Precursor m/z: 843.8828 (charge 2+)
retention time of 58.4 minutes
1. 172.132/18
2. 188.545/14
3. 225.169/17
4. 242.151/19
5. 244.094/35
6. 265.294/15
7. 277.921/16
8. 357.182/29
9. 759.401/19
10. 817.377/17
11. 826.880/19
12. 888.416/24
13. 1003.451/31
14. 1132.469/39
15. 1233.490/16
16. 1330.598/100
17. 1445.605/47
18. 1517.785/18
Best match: IQDPTEDAEAEDTPR
Confidence in the match: probable
Also possible: -
PTMs: none; Molecular formula: C68H107N19O31; Calculated mass: 1685.7380 Da; Mass error: +7.7 ppm; Explained intensity: 69%; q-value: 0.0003; Protein: Histone-lysine N-methyltransferase NSD2 (NSD2, O96028); Species: Homo sapiens
Annotation: {"242.151": "b2", "244.094": "QD internal", "357.182": "b3", "817.377": "y7", "888.416": "y8", "1003.451": "y9", "1132.469": "y10", "1330.598": "y12", "1445.605": "y13"}

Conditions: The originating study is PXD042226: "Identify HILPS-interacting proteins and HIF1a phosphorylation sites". Source species: Homo sapiens. Sample details: material: RNA pull-down eluate; treatment: bait: biotinylated sense HILPS RNA. Proteolysis was carried out with trypsin. Acquisition details: instrument Q Exactive, fragmentation HCD.